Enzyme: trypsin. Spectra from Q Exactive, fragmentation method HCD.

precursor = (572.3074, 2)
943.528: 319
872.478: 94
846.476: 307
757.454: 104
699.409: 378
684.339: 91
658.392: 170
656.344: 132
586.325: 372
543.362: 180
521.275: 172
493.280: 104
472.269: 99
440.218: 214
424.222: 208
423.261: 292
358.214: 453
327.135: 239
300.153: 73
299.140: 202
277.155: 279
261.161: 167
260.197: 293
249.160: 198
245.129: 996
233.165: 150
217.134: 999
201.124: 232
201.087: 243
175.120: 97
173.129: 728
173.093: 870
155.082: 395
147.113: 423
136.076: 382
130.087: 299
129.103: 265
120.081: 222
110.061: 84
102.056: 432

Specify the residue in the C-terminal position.
Lysine (K)

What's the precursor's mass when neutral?
A neutral mass of 1142.600 Da follows from (m/z − 1.00728) × 2.

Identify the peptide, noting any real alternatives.
  AEPFIYYLK [99%]

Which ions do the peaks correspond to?
147.11  y1+
260.20  y2+
423.26  y3+
586.33  y4+
699.41  y5+
846.48  y6+
943.53  y7+
472.27  y7++
201.09  b2+
129.10  y1-H2O+
130.09  y1-NH3+
173.09  a2+
358.21  internal PFI
424.22  internal FIY
440.22  internal IYY
521.28  internal PFIY
684.34  internal PFIYY
102.06  imm. E
120.08  imm. F
136.08  imm. Y

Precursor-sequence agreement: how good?
The m/z calculates to 572.3079, so the error is -0.8 ppm.

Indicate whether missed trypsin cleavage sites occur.
None.

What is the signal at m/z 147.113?
Assignment for m/z 147.113: y1+, i.e. the last residue (K), charge 1+.

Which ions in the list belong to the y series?
y1, y2, y3, y4, y5, y6 and y7.